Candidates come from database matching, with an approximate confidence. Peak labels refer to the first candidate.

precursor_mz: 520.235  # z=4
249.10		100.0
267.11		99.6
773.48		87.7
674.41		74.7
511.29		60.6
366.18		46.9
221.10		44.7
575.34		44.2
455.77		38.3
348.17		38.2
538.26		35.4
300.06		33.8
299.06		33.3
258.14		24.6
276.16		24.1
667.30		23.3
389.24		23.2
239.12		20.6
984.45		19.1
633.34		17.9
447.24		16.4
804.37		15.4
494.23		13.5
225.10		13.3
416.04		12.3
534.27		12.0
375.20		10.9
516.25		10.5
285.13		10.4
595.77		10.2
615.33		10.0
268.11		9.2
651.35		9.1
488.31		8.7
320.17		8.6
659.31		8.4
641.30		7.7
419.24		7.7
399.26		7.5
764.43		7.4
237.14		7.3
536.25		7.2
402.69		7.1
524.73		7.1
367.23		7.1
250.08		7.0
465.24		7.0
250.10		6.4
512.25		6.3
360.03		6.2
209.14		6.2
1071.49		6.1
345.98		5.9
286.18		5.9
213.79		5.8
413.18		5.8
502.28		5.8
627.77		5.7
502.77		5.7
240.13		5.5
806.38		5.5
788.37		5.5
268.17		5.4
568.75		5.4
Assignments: y3 +AER (375.20), y4 +Y (538.26), y5 +E (667.30), y6 +H (804.37), y6++ (402.69), y8++ +PM(+15.99) (524.73), b4 (413.18), b5 +V (512.25), b6 +F (659.31), b7 +F (806.38), y8-CH4SO (984.45), y9-CH4SO (1071.49), y10-H2O++ (627.77), b2-H2O (221.10), b5-H2O (494.23), b6-H2O (641.30), b7-H2O (788.37)
Putative IDs:
* HTSSVFFHSPM(+15.99)HEYAER: 95%
* HTSSVFFHSP(+15.99)MHEYAER: 5%
Bond coverage: 9 of 16
Protein match: Alanine--glyoxylate aminotransferase 2, mitochondrial (Agxt2, Q64565)
Peptide ends: one end was not made by the enzyme

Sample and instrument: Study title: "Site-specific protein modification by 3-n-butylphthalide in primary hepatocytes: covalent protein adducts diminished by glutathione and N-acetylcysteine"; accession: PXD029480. The sample originates from Rattus norvegicus. Proteolysis was carried out with trypsin. Instrument = Q Exactive HF-X.